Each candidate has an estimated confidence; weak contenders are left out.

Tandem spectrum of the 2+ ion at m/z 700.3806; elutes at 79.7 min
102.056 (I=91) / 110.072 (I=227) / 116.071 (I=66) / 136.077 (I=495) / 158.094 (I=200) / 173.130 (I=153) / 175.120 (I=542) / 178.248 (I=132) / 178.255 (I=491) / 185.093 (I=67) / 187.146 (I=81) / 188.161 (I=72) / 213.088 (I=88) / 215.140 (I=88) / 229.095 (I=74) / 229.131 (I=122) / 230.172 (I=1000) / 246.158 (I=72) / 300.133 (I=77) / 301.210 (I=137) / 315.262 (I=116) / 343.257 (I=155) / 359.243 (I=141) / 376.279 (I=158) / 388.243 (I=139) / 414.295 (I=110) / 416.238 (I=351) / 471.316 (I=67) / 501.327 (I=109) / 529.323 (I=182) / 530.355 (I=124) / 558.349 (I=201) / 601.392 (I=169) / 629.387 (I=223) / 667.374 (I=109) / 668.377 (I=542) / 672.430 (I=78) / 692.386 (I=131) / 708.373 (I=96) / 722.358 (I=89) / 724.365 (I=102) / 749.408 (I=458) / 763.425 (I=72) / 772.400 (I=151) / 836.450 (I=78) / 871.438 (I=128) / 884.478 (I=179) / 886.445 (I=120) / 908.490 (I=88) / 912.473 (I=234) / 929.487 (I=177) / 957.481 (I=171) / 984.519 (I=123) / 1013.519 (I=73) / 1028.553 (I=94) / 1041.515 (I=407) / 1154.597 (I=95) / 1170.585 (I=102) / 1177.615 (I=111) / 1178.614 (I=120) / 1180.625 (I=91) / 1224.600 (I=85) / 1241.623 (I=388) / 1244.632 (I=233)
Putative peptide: [+229.1629]-GEIYGYEIAR
Estimated confidence: 0.99
Formula: C61[13C]4H99N14[15N]O19; Calculated monoisotopic mass: 1398.7346 Da; Mass error: +8.6 ppm; Matched intensity: 47%; Bonds covered: 8 of 9; Observed mass: 1398.747 Da; Residues the ladder does not order: G1-E2
Assignments:
mz,ion
230.172,tag ion
175.120,y1
136.077,imm Y
749.408,b5
1041.515,b7
416.238,b2
912.473,b6
158.094,y1-NH3
529.323,b3
884.478,a6
359.243,y3
388.243,a2
692.386,b4
871.438,y7
984.519,y8
229.131,y2-NH3
501.327,a3
708.373,y6
1154.597,b8
102.056,imm E
1013.519,a7
246.158,y2

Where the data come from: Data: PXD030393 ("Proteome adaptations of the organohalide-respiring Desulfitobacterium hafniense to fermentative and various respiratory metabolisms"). The sample material stems from Desulfitobacterium hafniense DCB-2. Enzyme used for proteolysis: trypsin. Fragment spectra were generated by HCD and measured on Orbitrap Fusion Lumos.